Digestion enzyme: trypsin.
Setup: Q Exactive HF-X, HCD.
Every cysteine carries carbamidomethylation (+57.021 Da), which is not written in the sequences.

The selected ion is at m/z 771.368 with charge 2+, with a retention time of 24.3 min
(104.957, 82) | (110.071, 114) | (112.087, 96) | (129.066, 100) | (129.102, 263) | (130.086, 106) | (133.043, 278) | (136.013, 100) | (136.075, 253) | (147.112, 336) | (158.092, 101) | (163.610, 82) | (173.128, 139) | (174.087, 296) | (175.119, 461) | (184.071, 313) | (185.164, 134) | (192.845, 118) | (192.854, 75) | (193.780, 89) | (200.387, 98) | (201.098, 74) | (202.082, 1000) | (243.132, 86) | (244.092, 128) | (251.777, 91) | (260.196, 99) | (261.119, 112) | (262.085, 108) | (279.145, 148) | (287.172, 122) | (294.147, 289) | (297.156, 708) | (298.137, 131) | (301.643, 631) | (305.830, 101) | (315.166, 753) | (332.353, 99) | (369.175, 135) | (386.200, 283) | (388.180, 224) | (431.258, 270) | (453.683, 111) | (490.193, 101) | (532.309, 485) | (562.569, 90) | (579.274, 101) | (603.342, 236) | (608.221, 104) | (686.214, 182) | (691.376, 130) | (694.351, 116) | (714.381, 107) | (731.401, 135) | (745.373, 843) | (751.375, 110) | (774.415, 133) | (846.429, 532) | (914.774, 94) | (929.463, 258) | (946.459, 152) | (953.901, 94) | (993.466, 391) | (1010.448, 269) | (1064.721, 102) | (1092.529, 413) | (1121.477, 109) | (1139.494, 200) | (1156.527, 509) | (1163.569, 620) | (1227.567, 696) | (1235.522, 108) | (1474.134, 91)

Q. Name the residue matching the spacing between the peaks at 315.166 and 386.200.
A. The step is 71.034; alanine (A) has residue mass 71.037 and matches it.

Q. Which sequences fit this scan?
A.
#1 NSIAYM(+15.99)DQATGNLK, probability 99%

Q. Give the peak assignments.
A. 129.102 = y1-H2O | 130.086 = y1-NH3 | 136.075 = immonium Y | 147.112 = y1 | 174.087 = a2 | 184.071 = b2-H2O | 202.082 = b2 | 244.092 = int DQ | 260.196 = y2 | 287.172 = a3 | 297.156 = b3-H2O | 298.137 = b3-NH3 | 315.166 = b3 | 369.175 = b4-NH3 | 386.200 = b4 | 431.258 = y4 | 532.309 = y5 | 603.342 = y6 | 714.381 = y7-NH3 | 731.401 = y7 | 846.429 = y8 | 929.463 = y9-CH4SO | 993.466 = y9 | 1092.529 = y10-CH4SO | 1139.494 = y10-NH3 | 1156.527 = y10 | 1163.569 = y11-CH4SO | 1227.567 = y11

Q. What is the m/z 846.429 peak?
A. The ion y8 gives the peak at m/z 846.429; it corresponds to the last 8 residues (DQATGNLK), charge 1+.